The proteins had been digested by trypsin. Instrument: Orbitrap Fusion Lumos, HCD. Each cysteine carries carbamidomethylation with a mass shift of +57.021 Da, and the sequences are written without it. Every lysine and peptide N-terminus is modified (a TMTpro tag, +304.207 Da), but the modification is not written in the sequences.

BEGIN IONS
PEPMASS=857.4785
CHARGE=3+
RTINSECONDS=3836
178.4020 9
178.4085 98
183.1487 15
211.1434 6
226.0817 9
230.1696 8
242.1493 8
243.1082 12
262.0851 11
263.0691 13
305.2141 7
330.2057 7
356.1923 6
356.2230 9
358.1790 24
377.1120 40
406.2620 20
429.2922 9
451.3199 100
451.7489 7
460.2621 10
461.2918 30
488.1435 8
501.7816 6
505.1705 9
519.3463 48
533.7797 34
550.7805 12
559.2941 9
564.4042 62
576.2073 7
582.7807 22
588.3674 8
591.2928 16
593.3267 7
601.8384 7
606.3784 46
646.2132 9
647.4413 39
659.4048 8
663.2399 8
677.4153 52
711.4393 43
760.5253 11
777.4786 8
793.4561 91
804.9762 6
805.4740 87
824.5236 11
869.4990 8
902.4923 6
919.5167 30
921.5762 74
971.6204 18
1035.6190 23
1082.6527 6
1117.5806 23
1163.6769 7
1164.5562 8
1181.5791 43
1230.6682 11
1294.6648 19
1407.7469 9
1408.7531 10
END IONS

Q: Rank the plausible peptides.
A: TISAQNM(ox)DILQNPLM(ox)IK
How sure: 99%

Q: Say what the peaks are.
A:
y1: 451.3199
y2: 564.4042
y3: 711.4393
y3(2+): 356.2230
y4: 824.5236
y5: 921.5762
y5(2+): 461.2918
y6: 1035.6190
y7: 1163.6769
b1: 406.2620
b2: 519.3463
b3: 606.3784
b4: 677.4153
b5: 805.4740
b6: 919.5167
b8: 1181.5791
b9: 1294.6648
b10: 1407.7469
y3-64: 647.4413
y4-64: 760.5253
y5-64(2+): 429.2922
y6-64: 971.6204
b3-18: 588.3674
b4-18: 659.4048
b6-17: 902.4923
b8-64: 1117.5806
b8-17: 1164.5562
b9-64: 1230.6682
a5: 777.4786
int PL-28: 183.1487
int PL: 211.1434
int LQ: 242.1493
int QN: 243.1082
int NM(ox): 262.0851
int M(ox)D: 263.0691
int LQN: 356.1923
int PLM(ox): 358.1790
int NM(ox)D: 377.1120
int QNM(ox)D: 505.1705
cleaved tag: 305.2141
b10+i: 1408.7531

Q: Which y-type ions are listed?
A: y1, y2, y3, y4, y5, y6 and y7.

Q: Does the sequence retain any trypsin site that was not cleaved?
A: None.

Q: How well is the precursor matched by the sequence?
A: The calculated m/z comes out at 857.4774, for an error of +1.2 ppm.

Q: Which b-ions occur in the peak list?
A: b1, b2, b3, b4, b5, b6, b8, b9 and b10.